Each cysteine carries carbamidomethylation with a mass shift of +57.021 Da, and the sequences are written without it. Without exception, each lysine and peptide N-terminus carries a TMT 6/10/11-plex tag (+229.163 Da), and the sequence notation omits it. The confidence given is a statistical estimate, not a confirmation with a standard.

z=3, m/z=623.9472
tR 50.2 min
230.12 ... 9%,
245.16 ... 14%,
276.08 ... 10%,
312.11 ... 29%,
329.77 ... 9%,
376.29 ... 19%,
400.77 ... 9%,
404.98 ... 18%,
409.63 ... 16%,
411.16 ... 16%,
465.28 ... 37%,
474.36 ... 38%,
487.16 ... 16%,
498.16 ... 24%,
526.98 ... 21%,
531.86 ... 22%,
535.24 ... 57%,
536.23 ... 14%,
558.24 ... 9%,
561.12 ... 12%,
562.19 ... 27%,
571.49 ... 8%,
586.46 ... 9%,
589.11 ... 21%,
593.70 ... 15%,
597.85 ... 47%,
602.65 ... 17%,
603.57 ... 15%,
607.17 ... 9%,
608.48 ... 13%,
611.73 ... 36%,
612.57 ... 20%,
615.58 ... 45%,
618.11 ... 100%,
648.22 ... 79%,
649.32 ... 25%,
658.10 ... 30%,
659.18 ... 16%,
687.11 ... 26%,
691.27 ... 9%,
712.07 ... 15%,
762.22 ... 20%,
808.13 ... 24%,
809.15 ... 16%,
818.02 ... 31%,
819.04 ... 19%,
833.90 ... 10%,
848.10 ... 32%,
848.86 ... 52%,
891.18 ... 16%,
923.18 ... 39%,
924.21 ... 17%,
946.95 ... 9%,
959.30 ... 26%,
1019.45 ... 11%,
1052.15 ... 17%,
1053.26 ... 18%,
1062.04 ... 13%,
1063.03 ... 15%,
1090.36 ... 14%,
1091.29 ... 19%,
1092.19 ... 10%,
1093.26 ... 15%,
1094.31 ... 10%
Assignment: GTFICDECCSVHR
Reliability: secure
PTMs: only the fixed ones | Formula: C73[13C]4H121N22[15N]O25S3 | Error: +1.4 ppm | Intensity explained: 56% | Bonds covered: 10 of 12 | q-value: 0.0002 | Species: Mus musculus | Residues the ladder does not order: G1-F3
Explained peaks:
312.11  y2
409.63  y6^2
411.16  y3
474.36  y7^2
498.16  y4
526.98  b7^2
531.86  y8^2
535.24  b3
536.23  b3 13C
597.85  b8-18^2
611.73  y9^2
618.11  precursor-18^3
648.22  b4
649.32  b4 13C
658.10  y5
659.18  y5 13C
808.13  b5
809.15  b5 13C
818.02  y6
819.04  y6 13C
848.86  b12^2
923.18  b6
924.21  b6 13C
1052.15  b7
1062.04  y8

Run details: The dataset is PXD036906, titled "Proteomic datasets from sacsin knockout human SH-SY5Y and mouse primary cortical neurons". The sample under study is from Mus musculus. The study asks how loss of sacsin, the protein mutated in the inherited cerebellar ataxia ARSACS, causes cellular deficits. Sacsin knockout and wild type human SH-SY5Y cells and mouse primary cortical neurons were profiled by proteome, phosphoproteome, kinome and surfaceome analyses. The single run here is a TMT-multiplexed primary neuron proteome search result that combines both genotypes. For digestion, trypsin was used. The method of fragmentation was CID. MS2 resolution: low (0.5 m/z tolerance).